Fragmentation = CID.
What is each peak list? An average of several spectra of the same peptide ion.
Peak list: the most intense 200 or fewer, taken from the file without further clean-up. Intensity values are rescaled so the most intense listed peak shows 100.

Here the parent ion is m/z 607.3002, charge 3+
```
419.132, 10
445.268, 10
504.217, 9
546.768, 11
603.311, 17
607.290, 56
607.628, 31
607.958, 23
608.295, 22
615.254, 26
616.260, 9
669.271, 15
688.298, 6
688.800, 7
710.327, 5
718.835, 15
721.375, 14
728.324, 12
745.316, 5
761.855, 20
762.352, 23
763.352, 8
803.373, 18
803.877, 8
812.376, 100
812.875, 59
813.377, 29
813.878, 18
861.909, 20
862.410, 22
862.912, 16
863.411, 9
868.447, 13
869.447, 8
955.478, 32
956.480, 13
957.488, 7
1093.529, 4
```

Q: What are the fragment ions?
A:
445.27 → y4
721.38 → y6
868.45 → y7
955.48 → y8
546.77 → y9++
603.31 → y10++
761.86 → y13++
812.38 → y14++
861.91 → y15++
615.25 → b6
728.32 → b7
688.30 → b12++
745.32 → b13++
803.37 → y14-H2O++
710.33 → b7-H2O
607.29 → precursor+++
419.13 → internal TSDD
607.63 → precursor+++ isotope
607.96 → precursor+++ 2nd isotope
608.30 → precursor+++ 3rd isotope
616.26 → b6 isotope
688.80 → b12++ isotope
762.35 → y13++ isotope
803.88 → y14-H2O++ isotope
812.88 → y14++ isotope
813.38 → y14++ 2nd isotope
813.88 → y14++ 3rd isotope
862.41 → y15++ isotope
862.91 → y15++ 2nd isotope
863.41 → y15++ 3rd isotope
869.45 → y7 isotope
956.48 → y8 isotope
957.49 → y8 2nd isotope

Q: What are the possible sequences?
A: PVTSDDIHSFFENLAK
Confidence: confident

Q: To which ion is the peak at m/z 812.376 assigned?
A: m/z 812.376 = y14++; the last 14 residues (TSDDIHSFFENLAK), charge 2+.